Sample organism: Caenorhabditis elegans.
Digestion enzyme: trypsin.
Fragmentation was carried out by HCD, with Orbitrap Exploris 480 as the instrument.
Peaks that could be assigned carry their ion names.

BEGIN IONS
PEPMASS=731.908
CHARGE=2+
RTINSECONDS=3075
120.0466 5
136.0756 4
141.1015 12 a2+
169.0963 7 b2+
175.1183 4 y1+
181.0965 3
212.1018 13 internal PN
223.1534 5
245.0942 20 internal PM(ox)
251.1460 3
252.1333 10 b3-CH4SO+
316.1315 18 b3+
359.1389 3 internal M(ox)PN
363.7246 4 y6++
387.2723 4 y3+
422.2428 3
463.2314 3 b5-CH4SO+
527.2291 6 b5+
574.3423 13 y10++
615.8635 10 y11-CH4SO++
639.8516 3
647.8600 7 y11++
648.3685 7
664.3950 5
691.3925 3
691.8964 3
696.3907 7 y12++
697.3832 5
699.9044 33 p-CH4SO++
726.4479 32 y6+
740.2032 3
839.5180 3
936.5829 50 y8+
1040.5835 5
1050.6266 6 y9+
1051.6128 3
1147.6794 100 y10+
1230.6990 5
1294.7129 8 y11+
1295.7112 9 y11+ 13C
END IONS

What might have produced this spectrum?
APM(ox)PNPLPLEVLR (0.99)

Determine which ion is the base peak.
Assignment for m/z 1147.6794: y10+, i.e. the last 10 residues (PNPLPLEVLR), charge 1+.